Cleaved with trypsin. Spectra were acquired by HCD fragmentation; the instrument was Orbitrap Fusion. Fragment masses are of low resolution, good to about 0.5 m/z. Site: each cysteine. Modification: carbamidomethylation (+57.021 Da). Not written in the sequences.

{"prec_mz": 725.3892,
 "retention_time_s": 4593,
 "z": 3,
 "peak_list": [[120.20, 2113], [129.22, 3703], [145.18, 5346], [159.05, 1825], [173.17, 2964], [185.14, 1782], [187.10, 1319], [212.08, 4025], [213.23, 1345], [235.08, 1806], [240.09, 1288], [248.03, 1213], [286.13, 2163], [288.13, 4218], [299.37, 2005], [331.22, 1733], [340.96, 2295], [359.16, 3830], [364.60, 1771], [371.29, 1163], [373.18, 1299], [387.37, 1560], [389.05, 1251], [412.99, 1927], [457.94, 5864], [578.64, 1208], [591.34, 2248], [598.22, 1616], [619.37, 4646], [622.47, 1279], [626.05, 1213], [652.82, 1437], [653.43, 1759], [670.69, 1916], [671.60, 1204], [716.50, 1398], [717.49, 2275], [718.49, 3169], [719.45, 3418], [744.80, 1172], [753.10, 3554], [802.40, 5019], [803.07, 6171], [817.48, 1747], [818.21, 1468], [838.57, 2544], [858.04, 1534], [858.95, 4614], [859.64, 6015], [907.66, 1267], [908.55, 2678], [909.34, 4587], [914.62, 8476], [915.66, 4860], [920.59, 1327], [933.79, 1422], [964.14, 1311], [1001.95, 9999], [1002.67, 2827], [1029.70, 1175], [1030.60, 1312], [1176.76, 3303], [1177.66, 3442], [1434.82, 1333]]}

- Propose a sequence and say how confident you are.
  ATGEVLVAEKFDPVVNWATK
Assignment confidence: firm, 99%

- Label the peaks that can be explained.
  619.37: y(5), 718.49: y(6), 817.48: y(7), 914.62: y(8), 457.94: y(8)++, 1029.70: y(9), 1176.76: y(10), 652.82: y(11)++, 717.49: y(12)++, 753.10: y(13)++, 802.40: y(14)++, 858.95: y(15)++, 908.55: y(16)++, 1001.95: y(18)++, 173.17: b(2), 359.16: b(4), 371.29: b(8)++, 129.22: y(1)-H2O, 212.08: b(3)-H2O, 145.18: a(2), 331.22: a(4), 964.14: b(18)++ or y(17)-H2O++, 719.45: parent-H2O+++, 120.20: imm. F, 159.05: imm. W, 915.66: y(8) isotope

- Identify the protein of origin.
  Putative PQQ-linked dehydrogenase (TK0001_4166, A0A2N9ATZ4), residues 360 to 379; number of other genes with the same peptide: 2.